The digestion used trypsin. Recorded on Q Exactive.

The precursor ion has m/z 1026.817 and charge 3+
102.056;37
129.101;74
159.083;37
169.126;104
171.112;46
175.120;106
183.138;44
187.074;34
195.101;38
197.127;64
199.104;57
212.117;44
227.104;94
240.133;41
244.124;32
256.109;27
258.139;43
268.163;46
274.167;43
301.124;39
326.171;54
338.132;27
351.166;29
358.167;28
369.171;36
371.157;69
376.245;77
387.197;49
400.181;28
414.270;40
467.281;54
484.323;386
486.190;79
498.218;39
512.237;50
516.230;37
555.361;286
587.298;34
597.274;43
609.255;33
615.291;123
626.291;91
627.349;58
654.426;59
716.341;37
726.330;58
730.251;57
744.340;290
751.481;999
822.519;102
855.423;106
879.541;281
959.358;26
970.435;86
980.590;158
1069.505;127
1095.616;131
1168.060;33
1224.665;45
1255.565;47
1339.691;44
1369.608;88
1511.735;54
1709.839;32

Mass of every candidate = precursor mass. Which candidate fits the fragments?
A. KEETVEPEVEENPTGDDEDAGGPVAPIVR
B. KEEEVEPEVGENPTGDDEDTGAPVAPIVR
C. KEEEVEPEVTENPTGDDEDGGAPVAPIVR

Best fit: B
In terms of matched b and y ions, the counts are 8 for A, 22 for B and 14 for C.

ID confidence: 99%
Peaks accounted for:
mz,ion
102.056,imm. E
171.112,int. VA
175.120,y1
197.127,int. PV
227.104,int. EP
240.133,b2-H2O
326.171,int. VEP
371.157,int. PTGD
376.245,y7++
400.181,int. VGEN
484.323,y4
498.218,b4-H2O
512.237,int. PEVGE
516.230,b4
555.361,y5
654.426,y6
716.341,a6
726.330,b6-H2O
744.340,b6
751.481,y7
822.519,y8
855.423,y17++
879.541,y9
970.435,b8
980.590,y10
1069.505,b9
1095.616,y11
1168.060,y23++
1224.665,y12
1255.565,b11
1339.691,y13
1369.608,b12
1511.735,y15
1709.839,y17